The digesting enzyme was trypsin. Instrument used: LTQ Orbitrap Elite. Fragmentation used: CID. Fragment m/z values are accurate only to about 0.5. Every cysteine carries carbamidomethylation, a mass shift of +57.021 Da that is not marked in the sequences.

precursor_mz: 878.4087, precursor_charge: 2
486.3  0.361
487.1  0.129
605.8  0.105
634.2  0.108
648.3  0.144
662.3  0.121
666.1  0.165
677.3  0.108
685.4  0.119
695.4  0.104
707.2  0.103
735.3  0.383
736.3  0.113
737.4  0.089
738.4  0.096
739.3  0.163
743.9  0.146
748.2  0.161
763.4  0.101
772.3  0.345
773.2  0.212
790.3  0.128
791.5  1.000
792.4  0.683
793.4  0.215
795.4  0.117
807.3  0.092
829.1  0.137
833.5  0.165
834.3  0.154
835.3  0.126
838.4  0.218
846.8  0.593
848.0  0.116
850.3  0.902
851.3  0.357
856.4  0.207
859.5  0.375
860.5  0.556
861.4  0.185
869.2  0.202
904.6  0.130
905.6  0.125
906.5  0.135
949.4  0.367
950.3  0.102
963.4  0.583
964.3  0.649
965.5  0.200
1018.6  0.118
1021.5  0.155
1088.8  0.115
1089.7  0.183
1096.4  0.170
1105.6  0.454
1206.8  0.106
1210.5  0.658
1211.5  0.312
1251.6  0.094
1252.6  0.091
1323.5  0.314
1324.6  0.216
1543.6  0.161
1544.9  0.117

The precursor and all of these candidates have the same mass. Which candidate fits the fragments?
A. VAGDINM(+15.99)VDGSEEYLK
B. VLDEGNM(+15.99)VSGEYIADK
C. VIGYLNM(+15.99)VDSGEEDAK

C. Matched b and y ions: 3 for A, 6 for B and 16 for C.

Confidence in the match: almost certain, 99%
What each peak is: [(648.3, "y6"), (735.3, "y7"), (850.3, "y8"), (949.4, "y9"), (1096.4, "y10"), (1210.5, "y11"), (605.8, "y11^2+"), (1323.5, "y12"), (662.3, "y12^2+"), (743.9, "y13^2+"), (1543.6, "y14"), (772.3, "y14^2+"), (807.3, "b7"), (906.5, "b8"), (1021.5, "b9"), (790.3, "b7-17"), (869.2, "p-18^2+"), (736.3, "y7 13C"), (851.3, "y8 13C"), (950.3, "y9 13C"), (1211.5, "y11 13C"), (1324.6, "y12 13C")]